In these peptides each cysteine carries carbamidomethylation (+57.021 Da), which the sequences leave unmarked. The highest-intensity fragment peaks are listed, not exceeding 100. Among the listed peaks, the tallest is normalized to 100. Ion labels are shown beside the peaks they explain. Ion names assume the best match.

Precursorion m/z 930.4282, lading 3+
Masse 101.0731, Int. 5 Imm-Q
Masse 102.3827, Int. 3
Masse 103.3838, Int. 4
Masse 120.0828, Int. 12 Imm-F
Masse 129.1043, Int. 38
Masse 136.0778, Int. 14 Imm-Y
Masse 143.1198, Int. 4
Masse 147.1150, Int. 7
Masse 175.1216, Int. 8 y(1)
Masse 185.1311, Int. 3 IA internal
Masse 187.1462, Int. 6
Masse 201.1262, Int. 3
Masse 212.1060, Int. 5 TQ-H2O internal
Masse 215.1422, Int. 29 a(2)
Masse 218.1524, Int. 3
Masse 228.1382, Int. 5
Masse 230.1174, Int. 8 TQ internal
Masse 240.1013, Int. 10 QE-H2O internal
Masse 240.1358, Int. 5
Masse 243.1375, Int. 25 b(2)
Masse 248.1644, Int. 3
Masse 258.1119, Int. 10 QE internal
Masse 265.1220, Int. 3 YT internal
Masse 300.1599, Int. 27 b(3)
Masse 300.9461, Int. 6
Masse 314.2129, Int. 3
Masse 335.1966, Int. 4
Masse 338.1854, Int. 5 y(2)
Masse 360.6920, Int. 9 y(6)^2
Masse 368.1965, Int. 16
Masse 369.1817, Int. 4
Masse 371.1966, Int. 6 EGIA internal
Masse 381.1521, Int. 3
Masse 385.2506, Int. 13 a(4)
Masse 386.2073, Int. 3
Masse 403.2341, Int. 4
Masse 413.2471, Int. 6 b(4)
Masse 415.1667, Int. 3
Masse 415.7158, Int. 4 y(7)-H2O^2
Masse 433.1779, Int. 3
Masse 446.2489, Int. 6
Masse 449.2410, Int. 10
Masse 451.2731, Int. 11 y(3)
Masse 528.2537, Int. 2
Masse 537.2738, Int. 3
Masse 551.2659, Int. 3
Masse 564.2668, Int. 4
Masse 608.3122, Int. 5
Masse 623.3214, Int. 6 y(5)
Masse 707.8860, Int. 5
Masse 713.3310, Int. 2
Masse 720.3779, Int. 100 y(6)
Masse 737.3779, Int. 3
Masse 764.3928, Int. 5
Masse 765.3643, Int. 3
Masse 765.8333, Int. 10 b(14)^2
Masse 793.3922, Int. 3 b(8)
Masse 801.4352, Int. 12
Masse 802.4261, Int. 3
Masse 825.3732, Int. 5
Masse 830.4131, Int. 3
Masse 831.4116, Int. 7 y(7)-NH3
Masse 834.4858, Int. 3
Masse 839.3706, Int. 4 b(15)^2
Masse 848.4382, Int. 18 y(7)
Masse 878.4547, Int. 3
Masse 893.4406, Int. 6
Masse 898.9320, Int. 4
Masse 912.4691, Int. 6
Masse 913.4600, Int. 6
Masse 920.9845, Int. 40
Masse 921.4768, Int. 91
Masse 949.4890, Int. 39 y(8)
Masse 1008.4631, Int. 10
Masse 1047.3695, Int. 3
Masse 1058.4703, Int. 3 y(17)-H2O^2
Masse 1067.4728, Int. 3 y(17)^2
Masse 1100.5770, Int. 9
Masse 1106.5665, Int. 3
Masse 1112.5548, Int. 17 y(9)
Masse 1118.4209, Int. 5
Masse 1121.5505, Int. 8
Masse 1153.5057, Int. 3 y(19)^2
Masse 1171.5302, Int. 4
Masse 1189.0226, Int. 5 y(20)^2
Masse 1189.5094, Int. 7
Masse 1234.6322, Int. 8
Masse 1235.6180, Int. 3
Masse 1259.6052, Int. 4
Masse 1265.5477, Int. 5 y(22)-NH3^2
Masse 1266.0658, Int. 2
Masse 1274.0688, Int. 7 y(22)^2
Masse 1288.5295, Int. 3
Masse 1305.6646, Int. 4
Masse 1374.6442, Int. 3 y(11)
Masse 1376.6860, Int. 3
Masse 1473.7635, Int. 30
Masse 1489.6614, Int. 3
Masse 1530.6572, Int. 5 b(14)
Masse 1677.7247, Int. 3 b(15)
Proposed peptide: IEGIAGN[Deamidated]HSYQEDDFYTQPGDLYR, highly likely, 95%
Molecular formula: C123H173N31O44; Calculated monoisotopic mass: 2788.2253 Da; Explained intensity: 49%; Cleavages seen: 16 of 23; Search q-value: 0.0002; From protein: Catalase (CNY62_08545, A0A1D2LC32); Residues: 406-429; Organism: Brochothrix thermosphacta; Measured neutral mass: 2788.263 Da; Order taken from the database: I1-E2, G6-N7, S9-D13, G20-D21

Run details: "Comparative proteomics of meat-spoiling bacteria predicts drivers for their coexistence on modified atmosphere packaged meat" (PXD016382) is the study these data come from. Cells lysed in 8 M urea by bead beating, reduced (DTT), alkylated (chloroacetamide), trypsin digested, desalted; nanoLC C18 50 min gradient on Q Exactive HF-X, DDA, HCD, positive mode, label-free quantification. Sample details: material: bacterial cells; medium: meat simulation medium; time: exponential growth phase. The proteins had been digested by trypsin. Instrument = Q Exactive HF-X; fragmentation = HCD.